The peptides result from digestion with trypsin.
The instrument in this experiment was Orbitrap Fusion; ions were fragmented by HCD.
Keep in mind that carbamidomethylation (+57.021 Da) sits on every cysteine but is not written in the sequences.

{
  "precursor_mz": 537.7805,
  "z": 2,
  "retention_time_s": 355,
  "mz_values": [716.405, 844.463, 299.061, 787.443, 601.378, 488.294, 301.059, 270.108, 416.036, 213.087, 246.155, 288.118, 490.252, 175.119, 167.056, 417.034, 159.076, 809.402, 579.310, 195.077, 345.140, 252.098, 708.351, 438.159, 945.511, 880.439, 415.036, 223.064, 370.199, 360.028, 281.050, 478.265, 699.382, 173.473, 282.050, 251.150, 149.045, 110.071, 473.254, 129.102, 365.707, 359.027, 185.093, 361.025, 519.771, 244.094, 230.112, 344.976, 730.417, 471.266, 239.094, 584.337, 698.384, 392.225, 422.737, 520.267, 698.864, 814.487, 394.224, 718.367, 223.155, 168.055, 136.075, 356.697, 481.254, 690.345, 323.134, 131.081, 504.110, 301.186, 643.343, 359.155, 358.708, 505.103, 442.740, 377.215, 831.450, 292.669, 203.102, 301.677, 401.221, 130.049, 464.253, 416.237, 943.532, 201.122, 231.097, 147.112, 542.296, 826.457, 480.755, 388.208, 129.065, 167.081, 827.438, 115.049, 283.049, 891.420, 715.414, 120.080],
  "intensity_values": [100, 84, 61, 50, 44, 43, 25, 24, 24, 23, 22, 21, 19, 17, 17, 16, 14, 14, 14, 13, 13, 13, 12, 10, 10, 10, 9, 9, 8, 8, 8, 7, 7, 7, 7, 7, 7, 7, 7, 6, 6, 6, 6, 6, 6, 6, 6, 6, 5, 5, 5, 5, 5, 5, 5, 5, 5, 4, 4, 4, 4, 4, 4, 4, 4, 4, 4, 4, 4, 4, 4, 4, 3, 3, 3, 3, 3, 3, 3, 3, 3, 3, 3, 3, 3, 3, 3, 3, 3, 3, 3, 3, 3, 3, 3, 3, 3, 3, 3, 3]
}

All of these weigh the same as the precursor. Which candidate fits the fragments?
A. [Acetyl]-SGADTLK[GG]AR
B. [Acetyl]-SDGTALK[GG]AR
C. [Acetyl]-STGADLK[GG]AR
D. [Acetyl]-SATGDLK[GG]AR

The answer is C.

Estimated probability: 0.99
Annotated peaks:
mz,ion
716.405,y5
844.463,y7
787.443,y6
601.378,y4
488.294,y3
270.108,b3-H2O
213.087,b2-H2O
246.155,y2
288.118,b3
175.119,y1
159.076,int TG
345.140,int TGAD
945.511,y8
699.382,y5-NH3
473.254,y8++
244.094,int GAD
230.112,int TGA
471.266,y3-NH3
698.384,y5-H2O
422.737,y7++
394.224,y6++
131.081,int TG-CO
359.155,b4
358.708,y5++
203.102,a2
130.049,b1
464.253,y8-H2O++
231.097,b2
542.296,int ADLK[GG]
826.457,y7-H2O
129.065,int GA
827.438,y7-NH3